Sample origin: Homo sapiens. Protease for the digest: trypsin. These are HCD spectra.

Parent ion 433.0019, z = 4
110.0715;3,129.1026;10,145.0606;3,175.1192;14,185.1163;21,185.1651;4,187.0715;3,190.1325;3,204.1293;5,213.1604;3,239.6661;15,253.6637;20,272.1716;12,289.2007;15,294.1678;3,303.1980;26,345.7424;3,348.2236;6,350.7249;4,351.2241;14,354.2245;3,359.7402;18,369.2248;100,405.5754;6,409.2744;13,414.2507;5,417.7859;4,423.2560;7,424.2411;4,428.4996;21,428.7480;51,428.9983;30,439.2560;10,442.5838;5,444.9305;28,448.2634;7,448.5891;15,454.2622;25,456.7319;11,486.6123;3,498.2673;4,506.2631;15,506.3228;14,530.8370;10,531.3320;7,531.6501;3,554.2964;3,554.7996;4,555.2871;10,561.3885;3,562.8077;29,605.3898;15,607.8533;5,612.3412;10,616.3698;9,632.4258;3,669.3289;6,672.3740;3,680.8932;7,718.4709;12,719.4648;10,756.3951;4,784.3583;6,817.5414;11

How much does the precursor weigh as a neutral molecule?
The expression (m/z − 1.00728) × 4 evaluates to 1727.978 Da.

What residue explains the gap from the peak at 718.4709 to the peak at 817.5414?
Gap: 99.0705 | Match: valine (V) | Residue mass: 99.0684

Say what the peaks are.
175.1192 = y1 +R, 272.1716 = y2 +P, 369.2248 = y3 +P, 185.1163 = y3 2+, 498.2673 = y4 +E, 555.2871 = y5 +G, 669.3289 = y6 +N, 784.3583 = y7 +D, 456.7319 = y8 2+ +K, 506.2631 = y9 2+ +V, 562.8077 = y10 2+ +L, 612.3412 = y11 2+ +V, 294.1678 = b2 +HR, 204.1293 = b3 2+ +L, 506.3228 = b4 +V, 253.6637 = b4 2+, 605.3898 = b5 +V, 303.1980 = b5 2+, 718.4709 = b6 +L, 359.7402 = b6 2+, 817.5414 = b7 +V, 409.2744 = b7 2+, 530.8370 = b9 2+ +KD, 354.2245 = b9 3+, 616.3698 = b11 2+ +NG, 680.8932 = b12 2+ +E, 454.2622 = b12 3+, 486.6123 = b13 3+ +P, 554.2964 = y10-NH3 2+, 351.2241 = b6-NH3 2+, 607.8533 = b11-NH3 2+, 672.3740 = b12-NH3 2+, 428.4996 = precursor-H2O 4+, 428.7480 = precursor-NH3 4+, 185.1651 = internal LV-CO, 187.0715 = internal GE, 213.1604 = internal LV, 110.0715 = immonium H, 428.9983 = precursor-NH3 4+ isotope, 554.7996 = y10-NH3 2+ isotope

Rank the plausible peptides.
HRLVVLVKDNGEPPR
ID confidence: secure, 99%

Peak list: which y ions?
y1, y2, y3, y4, y5, y6, y7, y8, y9, y10 and y11.

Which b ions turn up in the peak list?
b2, b3, b4, b5, b6, b7, b9, b11, b12 and b13.

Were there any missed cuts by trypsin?
2, located after R2 and K8.